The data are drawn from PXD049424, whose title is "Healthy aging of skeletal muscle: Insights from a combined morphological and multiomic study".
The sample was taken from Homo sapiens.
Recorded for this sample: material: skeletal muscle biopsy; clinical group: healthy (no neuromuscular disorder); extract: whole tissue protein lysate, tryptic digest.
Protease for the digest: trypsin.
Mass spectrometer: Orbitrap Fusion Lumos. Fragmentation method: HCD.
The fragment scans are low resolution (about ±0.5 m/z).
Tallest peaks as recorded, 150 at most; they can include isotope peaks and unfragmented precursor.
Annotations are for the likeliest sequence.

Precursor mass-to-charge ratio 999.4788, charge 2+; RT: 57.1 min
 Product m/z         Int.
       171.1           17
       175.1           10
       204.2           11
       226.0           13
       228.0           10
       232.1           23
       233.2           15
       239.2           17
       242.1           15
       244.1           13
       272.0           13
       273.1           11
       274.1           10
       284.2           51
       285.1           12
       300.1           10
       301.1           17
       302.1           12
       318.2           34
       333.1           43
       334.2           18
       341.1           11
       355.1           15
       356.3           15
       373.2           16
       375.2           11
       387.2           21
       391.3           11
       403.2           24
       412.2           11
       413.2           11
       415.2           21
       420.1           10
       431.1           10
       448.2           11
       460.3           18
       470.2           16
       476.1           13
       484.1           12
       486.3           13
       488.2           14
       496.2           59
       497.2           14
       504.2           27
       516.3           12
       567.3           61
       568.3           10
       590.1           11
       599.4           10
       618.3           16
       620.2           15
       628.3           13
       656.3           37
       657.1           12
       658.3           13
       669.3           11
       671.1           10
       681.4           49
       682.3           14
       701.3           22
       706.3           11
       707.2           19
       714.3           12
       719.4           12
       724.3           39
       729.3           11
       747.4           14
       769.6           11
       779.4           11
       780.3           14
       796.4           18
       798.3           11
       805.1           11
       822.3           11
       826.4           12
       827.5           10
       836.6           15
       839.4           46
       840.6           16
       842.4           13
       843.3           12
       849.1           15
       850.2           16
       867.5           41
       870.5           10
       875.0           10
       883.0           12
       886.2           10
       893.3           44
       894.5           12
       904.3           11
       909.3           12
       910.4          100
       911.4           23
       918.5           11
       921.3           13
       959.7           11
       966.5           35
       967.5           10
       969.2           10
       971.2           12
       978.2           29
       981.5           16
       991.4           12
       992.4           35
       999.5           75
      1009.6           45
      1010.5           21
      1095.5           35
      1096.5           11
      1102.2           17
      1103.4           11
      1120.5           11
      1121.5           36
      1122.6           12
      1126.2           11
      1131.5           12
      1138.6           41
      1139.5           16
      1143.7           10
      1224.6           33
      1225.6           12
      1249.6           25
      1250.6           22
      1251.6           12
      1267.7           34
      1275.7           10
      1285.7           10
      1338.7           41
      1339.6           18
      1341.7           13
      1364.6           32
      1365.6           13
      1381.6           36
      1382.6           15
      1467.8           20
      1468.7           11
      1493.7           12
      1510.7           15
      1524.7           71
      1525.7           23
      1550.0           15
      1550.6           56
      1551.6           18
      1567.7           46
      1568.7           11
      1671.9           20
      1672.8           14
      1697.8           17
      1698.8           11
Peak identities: 175.1 y1 | 232.1 y2 | 333.1 y3 | 496.2 y4 | 567.3 y5 | 724.3 y6 | 839.4 y7 | 910.4 y8 | 1009.6 y9 | 1138.6 y10 | 1267.7 y11 | 1381.6 y12 | 1510.7 y13 | 1567.7 y14 | 171.1 b2 | 284.2 b3 | 488.2 b5 | 1120.5 y10-H2O | 1249.6 y11-H2O | 1364.6 y12-NH3 | 1493.7 y13-NH3 | 1697.8 y15-NH3 | 470.2 b5-H2O | 599.4 b6-H2O | 714.3 b7-NH3 | 842.4 b8-H2O | 403.2 a4 | 460.3 a5 | 497.2 y4 13C | 568.3 y5 13C | 840.6 y7 13C | 911.4 y8 13C | 1010.5 y9 13C | 1139.5 y10 13C | 1365.6 y12-NH3 13C | 1382.6 y12 13C | 1568.7 y14 13C | 1698.8 y15-NH3 13C
Peptide call: IGIFGENEEVADR[Deamidated]AYTGR
P(correct): 90%
Mods: citrullination on R13; Theoretical neutral mass: 1996.9490 Da; Precursor error: -3.0 ppm; Matched intensity: 34%; Backbone bonds with an ion: 16 of 17; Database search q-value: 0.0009; Protein: Sarcoplasmic/endoplasmic reticulum calcium ATPase 1 (ATP2A1, O14983); Taxon: Homo sapiens; Order not fixed by the main ion series: I1-G2